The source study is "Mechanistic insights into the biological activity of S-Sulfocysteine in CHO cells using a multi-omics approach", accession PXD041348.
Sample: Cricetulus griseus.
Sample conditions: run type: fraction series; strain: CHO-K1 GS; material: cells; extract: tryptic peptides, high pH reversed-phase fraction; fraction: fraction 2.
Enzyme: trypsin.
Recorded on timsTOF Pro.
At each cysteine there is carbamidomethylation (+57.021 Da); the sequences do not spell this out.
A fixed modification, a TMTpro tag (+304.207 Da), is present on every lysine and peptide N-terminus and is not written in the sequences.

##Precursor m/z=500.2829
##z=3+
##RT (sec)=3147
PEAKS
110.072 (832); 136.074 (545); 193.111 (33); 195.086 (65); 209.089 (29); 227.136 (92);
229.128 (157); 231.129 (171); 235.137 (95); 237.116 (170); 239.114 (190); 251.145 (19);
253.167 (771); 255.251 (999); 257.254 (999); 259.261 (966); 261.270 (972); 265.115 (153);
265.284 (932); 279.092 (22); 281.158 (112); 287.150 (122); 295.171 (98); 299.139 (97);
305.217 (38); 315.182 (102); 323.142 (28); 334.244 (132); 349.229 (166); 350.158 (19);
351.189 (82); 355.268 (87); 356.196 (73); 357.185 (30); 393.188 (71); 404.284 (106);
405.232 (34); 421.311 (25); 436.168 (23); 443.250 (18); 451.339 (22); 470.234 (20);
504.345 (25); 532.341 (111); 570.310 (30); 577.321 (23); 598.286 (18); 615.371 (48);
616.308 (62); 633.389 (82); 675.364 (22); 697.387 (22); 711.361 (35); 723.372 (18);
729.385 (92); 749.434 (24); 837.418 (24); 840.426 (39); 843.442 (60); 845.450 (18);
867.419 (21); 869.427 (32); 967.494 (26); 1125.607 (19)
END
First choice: VQTHLENPTR
Certainty: 0.90
Alternatives: -
Modifications: only the fixed ones; Chemical formula: C58[13C]7H108N18[15N]2O20; Matched intensity: 15%; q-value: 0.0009; Residues whose order the peaks leave open: E6-R10
Peak annotations: y5 = 616.308, y6 = 729.385, y8 = 967.494, b1 = 404.284, b2 = 532.341, b3 = 633.389, y3-NH3 = 356.196, y4-NH3 = 470.234, y5-H2O = 598.286, b3-H2O = 615.371, a2 = 504.345, immonium H = 110.072, tag ion = 305.217